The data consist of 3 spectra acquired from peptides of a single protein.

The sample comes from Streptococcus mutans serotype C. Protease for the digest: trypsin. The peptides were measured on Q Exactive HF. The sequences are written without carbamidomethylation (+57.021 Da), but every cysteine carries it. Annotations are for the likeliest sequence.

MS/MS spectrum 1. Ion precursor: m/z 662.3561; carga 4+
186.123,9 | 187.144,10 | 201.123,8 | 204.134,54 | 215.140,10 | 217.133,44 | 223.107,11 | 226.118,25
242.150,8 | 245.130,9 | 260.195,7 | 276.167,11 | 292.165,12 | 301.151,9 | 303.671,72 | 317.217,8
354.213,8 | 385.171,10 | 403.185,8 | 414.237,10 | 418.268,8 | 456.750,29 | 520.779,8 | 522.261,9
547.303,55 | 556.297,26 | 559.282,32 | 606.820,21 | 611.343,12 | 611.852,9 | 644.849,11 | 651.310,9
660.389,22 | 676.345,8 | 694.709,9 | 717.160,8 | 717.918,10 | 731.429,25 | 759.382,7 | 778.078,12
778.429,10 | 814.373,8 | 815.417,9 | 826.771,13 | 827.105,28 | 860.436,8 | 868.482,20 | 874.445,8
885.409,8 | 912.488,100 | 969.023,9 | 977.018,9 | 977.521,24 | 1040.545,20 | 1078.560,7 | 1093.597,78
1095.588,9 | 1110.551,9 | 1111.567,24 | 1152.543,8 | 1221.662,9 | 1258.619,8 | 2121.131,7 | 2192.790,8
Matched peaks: 1093.597 y10, 547.303 y5, 204.134 y2, 827.105 y21³⁺ M+1, 731.429 y7, 660.389 y6, 868.482 y8, 826.771 y21³⁺, 611.343 y11²⁺, 186.123 y2-H2O, 977.018 y17²⁺, 317.217 y3, 354.213 internal KPQ, 201.123 y4-NH3²⁺, 418.268 y4, 676.345 b6-H2O
Best match: APFSYKFDQEVIKPQHAIETIGK [99%]

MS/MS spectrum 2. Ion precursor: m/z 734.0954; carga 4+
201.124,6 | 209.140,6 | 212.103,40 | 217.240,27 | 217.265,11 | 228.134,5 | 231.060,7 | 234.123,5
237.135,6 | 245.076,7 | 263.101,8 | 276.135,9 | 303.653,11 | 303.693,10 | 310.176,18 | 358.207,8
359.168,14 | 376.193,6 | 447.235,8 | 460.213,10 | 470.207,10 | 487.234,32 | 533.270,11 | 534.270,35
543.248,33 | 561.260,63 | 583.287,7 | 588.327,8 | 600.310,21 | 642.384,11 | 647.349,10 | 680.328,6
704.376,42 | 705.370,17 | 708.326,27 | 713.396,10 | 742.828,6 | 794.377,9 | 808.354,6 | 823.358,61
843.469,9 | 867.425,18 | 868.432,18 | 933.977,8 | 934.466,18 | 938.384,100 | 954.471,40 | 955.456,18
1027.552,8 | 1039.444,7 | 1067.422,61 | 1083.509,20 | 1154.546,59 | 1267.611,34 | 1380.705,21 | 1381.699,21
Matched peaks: 938.384 b8, 561.260 b5, 1067.422 b9, 823.358 b7, 1154.546 y10, 704.376 y6, 212.103 internal PN, 954.471 y8, 534.270 y4, 1267.611 y11, 543.248 b5-H2O, 708.326 b6, 600.310 internal PNFQL, 1381.699 y12 M+1, 1380.705 y12, 1083.509 y9, 310.176 y2, 868.432 y7 M+1, 867.425 y7, 359.168 internal PNF, 533.270 a5, 460.213 b4, 647.349 y5, 713.396 internal PNFQLL, 276.135 internal FQ, 263.101 internal FD, 447.235 y3, 933.977 y16²⁺, 245.076 internal DE, 231.060 internal DD, 201.124 internal IS
Best match: RSESTFDDEPNFQLLAESYGISHYK [99%]

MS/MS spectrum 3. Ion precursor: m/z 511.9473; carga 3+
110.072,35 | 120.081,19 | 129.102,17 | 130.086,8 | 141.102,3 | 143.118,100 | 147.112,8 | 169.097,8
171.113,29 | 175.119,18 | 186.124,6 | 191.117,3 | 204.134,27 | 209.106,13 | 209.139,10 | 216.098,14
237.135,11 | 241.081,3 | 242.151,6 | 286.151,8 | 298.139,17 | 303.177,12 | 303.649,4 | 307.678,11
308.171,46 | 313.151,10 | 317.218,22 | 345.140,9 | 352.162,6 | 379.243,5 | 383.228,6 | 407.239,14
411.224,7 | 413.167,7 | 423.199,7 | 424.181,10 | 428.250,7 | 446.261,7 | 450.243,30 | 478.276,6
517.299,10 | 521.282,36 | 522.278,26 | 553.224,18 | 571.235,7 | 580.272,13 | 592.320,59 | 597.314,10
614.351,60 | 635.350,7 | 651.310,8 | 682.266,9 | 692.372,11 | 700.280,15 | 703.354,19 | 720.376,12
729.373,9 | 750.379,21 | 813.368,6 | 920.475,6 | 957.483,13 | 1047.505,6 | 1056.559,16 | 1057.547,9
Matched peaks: 143.118 a2, 614.351 y6, 308.171 internal VAH, 110.072 immonium H, 171.113 b2, 204.134 y2, 317.218 y3, 129.102 y1-H2O, 298.139 internal PAE, 1056.559 y10, 407.239 internal VVAH, 957.483 y9, 692.372 b7, 307.678 y6²⁺, 597.314 y11²⁺, 517.299 y5, 729.373 y7, 147.112 y1, 130.086 y1-NH3, 411.224 internal PAEI, 446.261 y4, 423.199 internal AHVD, 428.250 y4-H2O, 413.167 internal DPAE, 186.124 y2-H2O, 478.276 b5, 920.475 b9, 352.162 internal HVD
Best match: AVVAHVDIDPAEIGK [99%]
Looks chimeric with: EPSQEELQAAFQR [z=3] - 175.119 y1, 303.177 y2, 450.243 y3, 521.282 y4, 571.235 b5, 592.320 y5, 700.280 b6, 720.376 y6, 813.368 b7

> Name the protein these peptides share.
Acetolactate synthase (IGS65_006660, A0AAX1K113).

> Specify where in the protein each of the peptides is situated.
AVVAHVDIDPAEIGK (302-316), APFSYKFDQEVIKPQHAIETIGK (359-381), RSESTFDDEPNFQLLAESYGISHYK (491-515).

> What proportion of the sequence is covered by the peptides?
63/567 residues (11%).